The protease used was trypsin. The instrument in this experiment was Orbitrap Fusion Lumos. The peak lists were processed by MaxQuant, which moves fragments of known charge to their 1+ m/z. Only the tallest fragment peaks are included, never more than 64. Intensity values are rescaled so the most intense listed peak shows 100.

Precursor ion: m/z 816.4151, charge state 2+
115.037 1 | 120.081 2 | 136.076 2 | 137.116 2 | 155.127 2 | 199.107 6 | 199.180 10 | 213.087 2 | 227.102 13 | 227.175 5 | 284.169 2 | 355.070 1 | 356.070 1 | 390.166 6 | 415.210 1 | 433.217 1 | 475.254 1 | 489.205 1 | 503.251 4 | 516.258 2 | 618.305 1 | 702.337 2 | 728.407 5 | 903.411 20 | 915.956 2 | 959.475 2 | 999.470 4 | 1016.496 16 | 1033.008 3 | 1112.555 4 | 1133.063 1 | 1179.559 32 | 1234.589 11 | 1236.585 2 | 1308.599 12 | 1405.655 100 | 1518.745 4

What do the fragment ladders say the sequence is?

Precursor record: m/z 816.4151 | charge 2+ | neutral mass 1630.816 Da.

Beginning at water plus a proton (19.018), read the y ions from the C-terminus:
y1 155.127: +136.109 = K(+8.01)
y2 284.169: +129.042 = E
y3 415.210: +131.041 = M
y4 516.258: +101.048 = T
y5 702.337: +186.079 = W
y7 903.411: +201.074 = a gap that could be N + S
y8 1016.496: +113.085 = L/I
y9 1179.559: +163.063 = Y
y10 1308.599: +129.040 = E
y11 1405.655: +97.056 = P
y12 1518.745: +113.090 = L/I
Taking the last y ion from MH+ leaves 113.08 = L/I

Sequence with mass gaps: LLPEYL[201.074 Da]WTMEK[Label:13C(6)15N(2)]. Any L could be I.

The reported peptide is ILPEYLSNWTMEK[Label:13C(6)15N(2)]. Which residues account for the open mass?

201.074: SN, 201.075 by calculation
The whole peptide comes to 1630.816 Da, against 1630.816 measured.

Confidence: high, 99%
Peak identities:
- 155.127: y_1
- 284.169: y_2
- 415.210: y_3
- 516.258: y_4
- 702.337: y_5
- 903.411: y_7
- 1016.496: y_8
- 1179.559: y_9
- 1308.599: y_10
- 1405.655: y_11
- 1518.745: y_12
- 227.175: b_2
- 137.116: y_1-18
- 999.470: y_8-17
- 199.180: a_2
- 199.107: int. PE-28
- 227.102: int. PE
- 390.166: int. PEY
- 489.205: int. SNWT
- 503.251: int. LPEY
- 136.076: Y immonium